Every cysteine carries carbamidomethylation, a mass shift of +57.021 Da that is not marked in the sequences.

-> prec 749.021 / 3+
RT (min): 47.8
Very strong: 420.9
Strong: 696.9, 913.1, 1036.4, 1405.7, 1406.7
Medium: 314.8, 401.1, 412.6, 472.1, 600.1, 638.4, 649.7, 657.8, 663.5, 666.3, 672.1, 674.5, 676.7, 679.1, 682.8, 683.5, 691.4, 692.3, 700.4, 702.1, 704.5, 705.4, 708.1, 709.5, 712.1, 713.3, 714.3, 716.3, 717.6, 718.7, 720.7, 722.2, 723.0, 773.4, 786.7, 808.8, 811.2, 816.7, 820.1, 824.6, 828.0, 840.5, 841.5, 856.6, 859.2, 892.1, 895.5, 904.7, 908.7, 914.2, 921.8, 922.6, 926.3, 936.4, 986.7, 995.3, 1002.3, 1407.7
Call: [Formyl]-EVFGETLNESRDPDRAPER [0.85]
Intensity explained: 40%
Bond coverage: 10 of 18
Observed mass: 2244.041 Da
Residues whose order the peaks leave open: G4-T6, L7-E9, S10-D12, P13-D14, P17-E18
Fragment matches: y7^2 at 420.9 | b12 at 1405.7 | b18^2 at 1036.4 | y18^3 at 696.9 | b12 iso1 at 1406.7 | y5^2 at 314.8 | y4 at 472.1 | y10^2 at 600.1 | y7 at 840.5 | b6 at 691.4 | y16^2 at 921.8 | y17^2 at 995.3 | y7 iso1 at 841.5 | y3 at 401.1

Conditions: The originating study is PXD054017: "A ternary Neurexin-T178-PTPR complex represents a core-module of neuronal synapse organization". Species in the dataset: Mus musculus and Rattus norvegicus. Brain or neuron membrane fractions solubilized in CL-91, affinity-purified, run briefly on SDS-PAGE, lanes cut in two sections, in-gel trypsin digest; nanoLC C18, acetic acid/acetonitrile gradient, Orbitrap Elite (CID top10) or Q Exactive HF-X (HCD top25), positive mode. Sample details: material: brain membrane fraction; treatment: affinity purification with anti-RTN4R; method: Orbitrap Elite, CID top10. Enzyme: trypsin. Low-resolution MS/MS; allow 0.5 m/z on fragment masses.